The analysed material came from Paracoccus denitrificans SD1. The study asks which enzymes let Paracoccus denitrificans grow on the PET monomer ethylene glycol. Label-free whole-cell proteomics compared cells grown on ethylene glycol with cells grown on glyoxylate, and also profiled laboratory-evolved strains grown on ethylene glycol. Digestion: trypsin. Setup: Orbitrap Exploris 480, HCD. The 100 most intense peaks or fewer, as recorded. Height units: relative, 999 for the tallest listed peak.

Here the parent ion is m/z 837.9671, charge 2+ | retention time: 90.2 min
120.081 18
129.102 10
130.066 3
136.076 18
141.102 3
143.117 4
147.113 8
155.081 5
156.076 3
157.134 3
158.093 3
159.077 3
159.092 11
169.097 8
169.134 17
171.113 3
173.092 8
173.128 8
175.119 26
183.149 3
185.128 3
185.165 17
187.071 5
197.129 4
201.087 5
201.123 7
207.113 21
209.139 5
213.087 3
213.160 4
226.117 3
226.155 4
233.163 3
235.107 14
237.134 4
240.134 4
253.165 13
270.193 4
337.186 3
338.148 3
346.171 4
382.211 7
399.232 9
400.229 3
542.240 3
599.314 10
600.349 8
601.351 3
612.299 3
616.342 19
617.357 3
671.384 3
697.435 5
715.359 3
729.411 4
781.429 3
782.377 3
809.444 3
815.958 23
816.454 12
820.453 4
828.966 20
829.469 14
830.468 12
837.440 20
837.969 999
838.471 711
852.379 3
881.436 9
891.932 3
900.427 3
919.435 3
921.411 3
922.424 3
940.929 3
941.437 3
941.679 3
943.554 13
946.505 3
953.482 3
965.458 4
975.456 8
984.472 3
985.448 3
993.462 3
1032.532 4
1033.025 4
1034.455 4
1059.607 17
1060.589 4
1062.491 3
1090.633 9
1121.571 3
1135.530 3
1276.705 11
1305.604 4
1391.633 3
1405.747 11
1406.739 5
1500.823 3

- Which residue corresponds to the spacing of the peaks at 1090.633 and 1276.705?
  Observed difference: 186.072. Matching residue: tryptophan (W). Residue mass: 186.079.

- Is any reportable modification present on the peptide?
  No, none to report.

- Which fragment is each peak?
  y1 (175.12), y6 (616.34), y9 (943.55), y10 (1090.63), y11 (1276.71), y12 (1405.75), y13++ (781.43), b2 (270.19), b3 (399.23), b7 (946.51), b8 (1059.61), b13 (1500.82), y1-NH3 (158.09), y3-NH3 (346.17), y6-NH3 (599.31), b2-NH3 (253.17), b3-NH3 (382.21), b5-NH3 (715.36), precursor-H2O++ (828.97), precursor++ (837.97), imm. F (120.08), imm. W (159.09), precursor-H2O++ M+1 (829.47), precursor++ M+1 (838.47), y12 M+1 (1406.74)

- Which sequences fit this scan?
  * LREWFLTLPGVTSR	0.99